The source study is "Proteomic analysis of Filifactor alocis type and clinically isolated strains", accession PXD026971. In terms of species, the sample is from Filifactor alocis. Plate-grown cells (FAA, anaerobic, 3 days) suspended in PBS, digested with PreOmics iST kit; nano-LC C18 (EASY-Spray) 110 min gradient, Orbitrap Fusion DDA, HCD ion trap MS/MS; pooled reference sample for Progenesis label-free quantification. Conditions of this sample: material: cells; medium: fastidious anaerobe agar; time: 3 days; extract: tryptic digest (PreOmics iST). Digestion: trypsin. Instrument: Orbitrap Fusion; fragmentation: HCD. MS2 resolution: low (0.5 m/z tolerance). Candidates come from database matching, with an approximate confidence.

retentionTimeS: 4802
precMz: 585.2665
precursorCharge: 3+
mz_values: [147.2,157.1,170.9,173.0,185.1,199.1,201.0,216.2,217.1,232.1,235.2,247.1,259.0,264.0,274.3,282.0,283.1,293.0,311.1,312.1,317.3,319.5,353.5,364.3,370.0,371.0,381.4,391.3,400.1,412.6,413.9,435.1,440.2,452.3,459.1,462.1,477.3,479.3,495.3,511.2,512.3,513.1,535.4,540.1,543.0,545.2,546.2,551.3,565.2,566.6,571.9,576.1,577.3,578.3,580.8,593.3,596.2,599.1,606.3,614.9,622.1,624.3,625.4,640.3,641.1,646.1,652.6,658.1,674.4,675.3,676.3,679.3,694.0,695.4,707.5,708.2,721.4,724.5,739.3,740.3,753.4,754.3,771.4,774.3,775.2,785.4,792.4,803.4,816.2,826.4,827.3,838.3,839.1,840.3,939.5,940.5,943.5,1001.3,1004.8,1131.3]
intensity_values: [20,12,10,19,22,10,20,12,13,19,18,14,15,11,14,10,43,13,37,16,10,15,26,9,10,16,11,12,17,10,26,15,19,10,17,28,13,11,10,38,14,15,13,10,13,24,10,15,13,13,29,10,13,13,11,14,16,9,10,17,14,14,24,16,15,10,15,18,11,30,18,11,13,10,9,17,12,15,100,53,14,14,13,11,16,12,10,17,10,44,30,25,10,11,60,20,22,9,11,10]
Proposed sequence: FYEAIEYVNMEM(ox)AK
How sure: medium, 65%
Lower-ranked matches: FYEAIEYVNM(ox)EMAK (very low, 35%)
Positional isomers that this scan does not fully resolve.
From protein: Arginine biosynthesis bifunctional protein ArgJ (argJ, D6GTX8) | Position in protein: 257-270 | Organism: Filifactor alocis
Peaks accounted for under the best match: y1 = 147.2, a2 = 283.1, b2 = 311.1, b3 = 440.2, b4 = 511.2, b4 isotope = 512.3, b5-H2O = 606.3, b5 = 624.3, y5 = 625.4, y11++ = 658.1, b11++ = 695.4, y6 = 739.3, y6 isotope = 740.3, b6 = 753.4, y7 = 838.3, y7 isotope = 839.1, y8 = 1001.3